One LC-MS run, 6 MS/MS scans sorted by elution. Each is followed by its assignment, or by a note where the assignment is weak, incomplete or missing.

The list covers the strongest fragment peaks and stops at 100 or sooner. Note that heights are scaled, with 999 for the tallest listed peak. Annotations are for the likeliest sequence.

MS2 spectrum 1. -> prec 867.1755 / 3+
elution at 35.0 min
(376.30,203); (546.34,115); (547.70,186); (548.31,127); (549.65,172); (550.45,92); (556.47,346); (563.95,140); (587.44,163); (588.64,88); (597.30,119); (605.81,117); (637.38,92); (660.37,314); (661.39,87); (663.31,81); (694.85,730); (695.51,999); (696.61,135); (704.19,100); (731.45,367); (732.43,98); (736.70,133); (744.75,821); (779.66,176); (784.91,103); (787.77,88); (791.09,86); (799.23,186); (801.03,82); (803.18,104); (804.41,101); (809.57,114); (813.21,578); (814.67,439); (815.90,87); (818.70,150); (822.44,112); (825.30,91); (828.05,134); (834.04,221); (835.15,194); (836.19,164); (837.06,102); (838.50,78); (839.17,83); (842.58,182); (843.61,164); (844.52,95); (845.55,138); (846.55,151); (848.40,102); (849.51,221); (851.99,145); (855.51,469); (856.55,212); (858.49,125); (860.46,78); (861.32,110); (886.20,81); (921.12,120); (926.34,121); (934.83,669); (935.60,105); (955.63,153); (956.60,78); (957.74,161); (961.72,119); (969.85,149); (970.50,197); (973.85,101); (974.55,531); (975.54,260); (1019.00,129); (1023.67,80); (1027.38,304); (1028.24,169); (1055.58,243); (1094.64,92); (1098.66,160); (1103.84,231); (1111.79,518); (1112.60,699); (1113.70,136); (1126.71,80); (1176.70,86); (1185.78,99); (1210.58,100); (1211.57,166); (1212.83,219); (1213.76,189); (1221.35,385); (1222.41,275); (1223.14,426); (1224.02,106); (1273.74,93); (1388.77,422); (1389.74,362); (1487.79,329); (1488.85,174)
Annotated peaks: 376.30 is y_1, 546.34 is y_3, 556.47 is y_8^2, 563.95 is b_6^2, 587.44 is b_1, 605.81 is y_9^2, 637.38 is b_7^2, 660.37 is y_4, 661.39 is y_4 13C, 663.31 is y_10^2, 694.85 is b_8^2, 731.45 is y_5, 732.43 is y_5 13C, 744.75 is b_9^2, 813.21 is b_10^2, 822.44 is y_13^2, 860.46 is y_6, 886.20 is y_14^2, 934.83 is b_12^2, 970.50 is b_13^2, 974.55 is y_7, 975.54 is y_7 13C, 1027.38 is b_14^2, 1055.58 is b_15^2, 1112.60 is b_16^2, 1126.71 is b_6, 1210.58 is y_9, 1273.74 is b_7, 1388.77 is b_8, 1389.74 is b_8 13C, 1487.79 is b_9, 1488.85 is b_9 13C
Hits: {"(tmt)-K(tmt)IQQGLFDVHNEANGIK(tmt) at M+1": 0.99}
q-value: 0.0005 | Taxon: Mus musculus | Neutral mass: 2598.505 Da (M+1 peak)

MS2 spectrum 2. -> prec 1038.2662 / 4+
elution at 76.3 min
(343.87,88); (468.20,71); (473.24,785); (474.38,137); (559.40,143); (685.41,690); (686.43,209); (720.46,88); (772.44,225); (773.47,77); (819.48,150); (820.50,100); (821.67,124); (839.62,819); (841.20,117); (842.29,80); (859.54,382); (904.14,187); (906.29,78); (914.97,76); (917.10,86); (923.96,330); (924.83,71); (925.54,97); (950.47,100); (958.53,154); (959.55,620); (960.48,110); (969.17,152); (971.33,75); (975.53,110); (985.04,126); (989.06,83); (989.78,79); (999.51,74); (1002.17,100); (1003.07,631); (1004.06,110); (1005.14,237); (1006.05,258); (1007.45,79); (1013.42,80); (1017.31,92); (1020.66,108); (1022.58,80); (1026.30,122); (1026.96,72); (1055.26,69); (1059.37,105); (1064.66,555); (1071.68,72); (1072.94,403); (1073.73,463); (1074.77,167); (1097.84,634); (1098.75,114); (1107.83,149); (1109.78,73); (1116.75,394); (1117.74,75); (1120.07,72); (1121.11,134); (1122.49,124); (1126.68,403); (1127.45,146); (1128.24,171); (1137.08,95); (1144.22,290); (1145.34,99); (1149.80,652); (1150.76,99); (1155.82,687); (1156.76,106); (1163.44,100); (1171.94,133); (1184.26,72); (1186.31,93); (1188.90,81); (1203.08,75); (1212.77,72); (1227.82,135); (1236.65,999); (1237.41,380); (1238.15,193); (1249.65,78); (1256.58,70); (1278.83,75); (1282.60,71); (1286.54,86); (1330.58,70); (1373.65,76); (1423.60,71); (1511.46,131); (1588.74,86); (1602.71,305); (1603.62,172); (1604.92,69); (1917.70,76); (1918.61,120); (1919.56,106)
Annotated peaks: 473.24 is y_2, 474.38 is y_2 13C, 559.40 is b_3, 685.41 is y_4, 686.43 is y_4 13C, 772.44 is y_5, 773.47 is y_5 13C, 839.62 is y_15^2, 859.54 is y_6, 904.14 is y_16^2, 923.96 is b_14^2, 925.54 is b_7-H2O, 958.53 is y_7, 1003.07 is b_16^2, 1071.68 is y_8, 1072.94 is y_19^2, 1107.83 is y_20-H2O^2 or b_18^2, 1116.75 is y_20^2, 1171.94 is b_19^2, 1227.82 is b_20-H2O^2, 1236.65 is b_20^2, 1330.58 is b_10, 1511.46 is b_26^2, 1588.74 is b_12, 1917.70 is b_15
Hits: {"(tmt)-VETPGTEEEEEEEEASPLQEPPGQVAGIVSSPDPK(tmt) at M+1": 0.85}
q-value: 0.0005 | Taxon: Mus musculus | Neutral mass: 4149.036 Da (M+1 peak)

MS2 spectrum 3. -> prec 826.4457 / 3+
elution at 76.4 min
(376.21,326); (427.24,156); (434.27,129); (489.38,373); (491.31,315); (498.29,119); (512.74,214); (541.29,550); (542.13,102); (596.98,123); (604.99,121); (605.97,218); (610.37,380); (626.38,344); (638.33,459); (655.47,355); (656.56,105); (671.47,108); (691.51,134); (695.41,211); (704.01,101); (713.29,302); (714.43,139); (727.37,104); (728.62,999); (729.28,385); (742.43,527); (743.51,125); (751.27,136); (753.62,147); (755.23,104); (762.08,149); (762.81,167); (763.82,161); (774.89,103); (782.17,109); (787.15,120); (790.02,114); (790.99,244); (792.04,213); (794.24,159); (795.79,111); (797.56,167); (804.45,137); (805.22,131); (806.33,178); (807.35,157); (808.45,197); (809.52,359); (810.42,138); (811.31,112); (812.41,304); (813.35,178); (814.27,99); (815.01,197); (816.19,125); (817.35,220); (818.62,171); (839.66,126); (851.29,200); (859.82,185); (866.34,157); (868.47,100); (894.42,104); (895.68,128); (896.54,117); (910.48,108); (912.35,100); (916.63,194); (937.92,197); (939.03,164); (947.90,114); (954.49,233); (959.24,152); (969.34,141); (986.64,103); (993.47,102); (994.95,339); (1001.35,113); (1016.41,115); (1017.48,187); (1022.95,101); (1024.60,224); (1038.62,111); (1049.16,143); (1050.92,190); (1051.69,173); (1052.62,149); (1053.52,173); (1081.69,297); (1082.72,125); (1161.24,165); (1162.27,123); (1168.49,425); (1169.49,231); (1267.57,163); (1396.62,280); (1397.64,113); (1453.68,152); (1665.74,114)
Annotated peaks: 376.21 is y_1, 489.38 is y_2, 605.97 is y_8^2, 626.38 is y_3, 655.47 is y_9^2, 671.47 is b_4, 713.29 is y_10^2, 727.37 is b_12^2, 742.43 is b_5, 743.51 is b_5 13C, 812.41 is y_4, 813.35 is y_4 13C, 868.47 is y_13^2, 910.48 is y_5-NH3, 954.49 is b_7, 994.95 is b_16^2, 1017.48 is y_16^2, 1024.60 is y_6, 1053.52 is b_8, 1081.69 is y_7, 1082.72 is y_7 13C, 1168.49 is b_9, 1169.49 is b_9 13C, 1267.57 is b_10, 1396.62 is b_11, 1397.64 is b_11 13C, 1453.68 is b_12, 1665.74 is b_14
Hits: {"(tmt)-VDINAPDVDVQ(deam)GPDWHLK(tmt)": 0.99}
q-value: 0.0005 | Taxon: Mus musculus | Neutral mass: 2476.315 Da

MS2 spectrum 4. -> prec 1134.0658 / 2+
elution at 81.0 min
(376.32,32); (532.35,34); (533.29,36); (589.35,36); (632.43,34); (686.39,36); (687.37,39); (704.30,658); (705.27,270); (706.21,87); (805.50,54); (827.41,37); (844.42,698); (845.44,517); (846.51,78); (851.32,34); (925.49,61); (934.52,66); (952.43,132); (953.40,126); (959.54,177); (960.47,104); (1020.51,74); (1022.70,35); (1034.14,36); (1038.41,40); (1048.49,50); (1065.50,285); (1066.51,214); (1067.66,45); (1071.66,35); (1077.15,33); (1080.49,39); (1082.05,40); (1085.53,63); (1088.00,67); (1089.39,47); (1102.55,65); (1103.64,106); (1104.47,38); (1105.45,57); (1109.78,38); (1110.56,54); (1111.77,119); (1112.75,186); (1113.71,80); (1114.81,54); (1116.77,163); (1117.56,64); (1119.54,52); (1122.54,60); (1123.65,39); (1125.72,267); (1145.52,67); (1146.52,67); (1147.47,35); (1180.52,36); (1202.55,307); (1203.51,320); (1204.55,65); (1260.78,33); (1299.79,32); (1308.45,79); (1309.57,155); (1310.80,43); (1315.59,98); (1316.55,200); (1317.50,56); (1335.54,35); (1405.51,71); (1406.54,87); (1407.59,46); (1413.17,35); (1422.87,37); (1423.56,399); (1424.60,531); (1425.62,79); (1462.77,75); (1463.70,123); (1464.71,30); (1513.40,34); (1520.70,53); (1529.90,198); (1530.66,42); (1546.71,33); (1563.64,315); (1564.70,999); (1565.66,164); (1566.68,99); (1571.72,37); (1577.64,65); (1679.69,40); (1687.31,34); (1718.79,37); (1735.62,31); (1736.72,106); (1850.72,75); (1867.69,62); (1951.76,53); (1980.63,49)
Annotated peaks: 532.35 is b_3, 589.35 is b_4, 686.39 is b_5-H2O, 687.37 is b_5-NH3, 704.30 is b_5, 705.27 is b_5 13C, 805.50 is b_6, 827.41 is y_7-NH3, 844.42 is y_7, 925.49 is y_17^2, 934.52 is b_7-H2O, 952.43 is b_7, 959.54 is y_8, 960.47 is y_8 13C, 1048.49 is b_8-NH3, 1065.50 is b_8, 1066.51 is b_8 13C, 1105.45 is b_9-NH3, 1122.54 is b_9, 1123.65 is b_9 13C, 1145.52 is y_10, 1202.55 is y_11, 1308.45 is b_11, 1315.59 is y_12, 1405.51 is b_12-H2O, 1406.54 is b_12-NH3, 1407.59 is b_12-NH3 13C, 1423.56 is b_12, 1462.77 is y_13, 1546.71 is y_14-NH3, 1563.64 is y_14, 1718.79 is y_16-NH3
Hits: {"(tmt)-STNGDTFLGGEDFD(-h2o)QALLR": 0.80}
Neutral mass: 2266.117 Da

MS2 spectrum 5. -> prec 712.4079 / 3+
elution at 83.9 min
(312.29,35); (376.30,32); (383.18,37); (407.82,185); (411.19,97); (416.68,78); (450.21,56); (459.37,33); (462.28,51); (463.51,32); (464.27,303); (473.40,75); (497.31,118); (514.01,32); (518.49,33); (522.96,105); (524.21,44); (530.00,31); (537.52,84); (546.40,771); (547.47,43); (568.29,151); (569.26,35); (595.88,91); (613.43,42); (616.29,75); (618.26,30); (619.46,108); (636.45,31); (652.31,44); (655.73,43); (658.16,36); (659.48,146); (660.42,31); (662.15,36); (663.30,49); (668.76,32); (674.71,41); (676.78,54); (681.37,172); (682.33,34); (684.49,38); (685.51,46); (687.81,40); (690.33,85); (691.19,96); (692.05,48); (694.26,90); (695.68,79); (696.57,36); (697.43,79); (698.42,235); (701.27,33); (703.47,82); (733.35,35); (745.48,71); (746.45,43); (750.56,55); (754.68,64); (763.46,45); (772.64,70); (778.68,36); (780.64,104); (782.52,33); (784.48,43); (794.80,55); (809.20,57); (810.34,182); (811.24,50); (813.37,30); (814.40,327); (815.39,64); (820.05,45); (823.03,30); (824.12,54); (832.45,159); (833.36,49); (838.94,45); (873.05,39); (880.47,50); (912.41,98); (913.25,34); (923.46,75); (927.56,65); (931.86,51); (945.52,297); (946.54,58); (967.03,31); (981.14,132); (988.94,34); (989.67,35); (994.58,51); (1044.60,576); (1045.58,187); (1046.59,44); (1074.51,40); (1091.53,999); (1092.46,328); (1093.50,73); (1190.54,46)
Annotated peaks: 383.18 is y_3, 464.27 is y_13^3, 497.31 is y_4, 522.96 is b_8^2, 537.52 is y_10-H2O^2, 546.40 is y_10^2, 568.29 is y_5, 569.26 is y_5 13C, 595.88 is y_11^2, 616.29 is b_4, 681.37 is y_6, 682.33 is y_6 13C, 745.48 is b_5, 746.45 is b_5 13C, 810.34 is y_7, 811.24 is y_7 13C, 814.40 is b_6-H2O, 832.45 is b_6, 833.36 is b_6 13C, 912.41 is b_16^2, 923.46 is y_8, 927.56 is b_7-H2O, 945.52 is b_7, 946.54 is b_7 13C, 981.14 is b_17^2, 994.58 is y_9, 1044.60 is b_8, 1045.58 is b_8 13C, 1091.53 is y_10, 1092.46 is y_10 13C
Hits: {"(tmt)-ISSVQ(deam)SIVPALEIANAHR": 0.95}
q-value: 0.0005 | Taxon: Mus musculus | Neutral mass: 2134.202 Da

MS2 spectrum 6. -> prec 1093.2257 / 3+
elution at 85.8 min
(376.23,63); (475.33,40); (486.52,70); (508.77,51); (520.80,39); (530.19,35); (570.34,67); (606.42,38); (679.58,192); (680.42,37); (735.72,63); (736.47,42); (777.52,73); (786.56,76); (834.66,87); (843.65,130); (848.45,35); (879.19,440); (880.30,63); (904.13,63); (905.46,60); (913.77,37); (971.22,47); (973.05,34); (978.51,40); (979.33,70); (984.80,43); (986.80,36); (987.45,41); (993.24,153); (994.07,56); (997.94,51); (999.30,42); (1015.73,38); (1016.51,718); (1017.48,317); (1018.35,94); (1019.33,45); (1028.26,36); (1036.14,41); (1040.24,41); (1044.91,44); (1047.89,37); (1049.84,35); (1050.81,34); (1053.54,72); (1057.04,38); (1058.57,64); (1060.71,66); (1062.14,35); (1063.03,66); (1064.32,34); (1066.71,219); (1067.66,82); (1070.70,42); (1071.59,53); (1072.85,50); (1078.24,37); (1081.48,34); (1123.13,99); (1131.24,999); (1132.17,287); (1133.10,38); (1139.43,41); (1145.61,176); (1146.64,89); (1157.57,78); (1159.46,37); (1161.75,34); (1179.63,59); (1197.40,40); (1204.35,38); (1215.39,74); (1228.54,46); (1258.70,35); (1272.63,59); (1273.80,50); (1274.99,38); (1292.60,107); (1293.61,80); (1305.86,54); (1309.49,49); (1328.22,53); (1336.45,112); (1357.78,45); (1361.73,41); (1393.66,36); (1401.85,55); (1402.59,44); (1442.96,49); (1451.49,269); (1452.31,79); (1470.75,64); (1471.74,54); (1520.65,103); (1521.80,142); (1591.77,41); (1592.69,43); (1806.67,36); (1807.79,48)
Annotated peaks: 376.23 is y_1, 475.33 is y_2, 508.77 is y_7^2, 606.42 is y_3, 679.58 is b_10^2, 786.56 is b_12^2, 834.66 is b_13-H2O^2, 843.65 is b_13^2, 848.45 is y_5, 879.19 is b_14^2, 993.24 is b_15^2, 1016.51 is y_7, 1017.48 is y_7 13C, 1058.57 is b_7, 1066.71 is b_16^2, 1131.24 is b_17^2, 1145.61 is y_8, 1146.64 is y_8 13C, 1157.57 is b_8, 1179.63 is b_18^2, 1228.54 is b_9, 1292.60 is y_9, 1293.61 is y_9 13C, 1336.45 is b_21^2, 1357.78 is b_10, 1451.49 is b_23^2, 1470.75 is b_11, 1471.74 is b_11 13C, 1520.65 is y_10, 1591.77 is y_11, 1592.69 is y_11 13C
Hits: {"(tmt)-AYHEQLSVAEITNAC(nem)FEPANQMVK(tmt) at M+1": 0.98}
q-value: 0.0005 | Neutral mass: 3276.655 Da (M+1 peak)

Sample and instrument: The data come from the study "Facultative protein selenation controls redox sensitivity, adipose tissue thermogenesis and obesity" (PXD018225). Taxon: Mus musculus. Tissue homogenized with TCEP and iodoacetamide or NEM alkylation, LysC/trypsin digestion, C18 SPE; nanoLC C18 180 min gradient, data-dependent MS/MS on Orbitrap (Fusion/Velos), some experiments with TMT SPS-MS3 quantitation. Proteolysis was carried out with trypsin. The mass spectrometer used was LTQ Orbitrap Velos, with CID as the fragmentation method. Fragments were measured at unit resolution, so match them within 0.5 m/z.